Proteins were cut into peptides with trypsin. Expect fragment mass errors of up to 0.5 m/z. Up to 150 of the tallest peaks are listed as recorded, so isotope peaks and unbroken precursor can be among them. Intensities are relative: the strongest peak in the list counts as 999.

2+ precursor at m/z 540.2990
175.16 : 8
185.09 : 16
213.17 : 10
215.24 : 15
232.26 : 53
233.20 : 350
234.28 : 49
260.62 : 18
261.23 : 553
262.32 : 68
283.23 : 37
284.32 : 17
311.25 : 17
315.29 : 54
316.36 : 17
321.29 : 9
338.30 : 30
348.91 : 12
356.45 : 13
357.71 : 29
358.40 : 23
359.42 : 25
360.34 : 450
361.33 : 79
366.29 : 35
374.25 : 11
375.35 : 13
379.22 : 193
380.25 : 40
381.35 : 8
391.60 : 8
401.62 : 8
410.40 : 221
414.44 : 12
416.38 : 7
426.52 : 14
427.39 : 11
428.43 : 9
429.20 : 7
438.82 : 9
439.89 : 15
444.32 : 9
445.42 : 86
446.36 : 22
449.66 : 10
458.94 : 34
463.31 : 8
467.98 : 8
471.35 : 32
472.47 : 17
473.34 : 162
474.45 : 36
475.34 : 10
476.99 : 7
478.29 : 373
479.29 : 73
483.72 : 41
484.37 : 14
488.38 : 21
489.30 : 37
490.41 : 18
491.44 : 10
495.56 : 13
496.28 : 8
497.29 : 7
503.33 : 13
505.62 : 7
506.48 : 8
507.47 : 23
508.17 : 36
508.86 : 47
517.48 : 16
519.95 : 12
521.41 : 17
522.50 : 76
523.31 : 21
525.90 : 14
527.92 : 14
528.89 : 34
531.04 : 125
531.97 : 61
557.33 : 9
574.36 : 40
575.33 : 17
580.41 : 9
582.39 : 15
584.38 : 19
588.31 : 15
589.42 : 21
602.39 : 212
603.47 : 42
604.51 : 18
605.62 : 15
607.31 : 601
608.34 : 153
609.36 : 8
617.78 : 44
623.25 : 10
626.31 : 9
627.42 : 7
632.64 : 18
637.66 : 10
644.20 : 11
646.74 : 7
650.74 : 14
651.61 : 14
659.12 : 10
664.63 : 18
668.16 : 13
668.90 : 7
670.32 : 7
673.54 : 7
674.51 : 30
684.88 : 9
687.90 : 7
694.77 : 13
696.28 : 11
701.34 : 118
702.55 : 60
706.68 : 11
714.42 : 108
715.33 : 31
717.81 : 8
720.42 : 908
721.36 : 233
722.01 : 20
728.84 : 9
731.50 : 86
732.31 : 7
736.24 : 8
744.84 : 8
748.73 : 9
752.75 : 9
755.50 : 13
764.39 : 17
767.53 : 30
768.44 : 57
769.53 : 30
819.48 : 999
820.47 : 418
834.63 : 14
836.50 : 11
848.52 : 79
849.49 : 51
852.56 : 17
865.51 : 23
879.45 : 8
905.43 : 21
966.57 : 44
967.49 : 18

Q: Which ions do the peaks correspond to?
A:
mz,ion
232.26,y(2)
379.22,y(3)
478.29,y(4)
607.31,y(5)
720.42,y(6)
819.48,y(7)
410.40,y(7)++
966.57,y(8)
261.23,b(2)
360.34,b(3)
473.34,b(4)
602.39,b(5)
701.34,b(6)
848.52,b(7)
905.43,b(8)
233.20,a(2)
445.42,a(4)
574.36,a(5)
531.04,parent-H2O++
361.33,b(3) isotope
380.25,y(3) isotope
474.45,b(4) isotope
479.29,y(4) isotope
603.47,b(5) isotope
608.34,y(5) isotope
721.36,y(6) isotope
820.47,y(7) isotope
849.49,b(7) isotope
967.49,y(8) isotope

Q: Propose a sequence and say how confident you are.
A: IFVLEVM[+15.9949]GR (0.99)

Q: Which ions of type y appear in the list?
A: y2, y3, y4, y5, y6, y7 and y8.

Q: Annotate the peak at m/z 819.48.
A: The peak at m/z 819.48 belongs to y(7), i.e. the last 7 residues (VLEVMGR), charge 1+.

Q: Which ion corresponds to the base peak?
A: The peak at m/z 819.48 is y(7): the last 7 residues (VLEVMGR), charge 1+.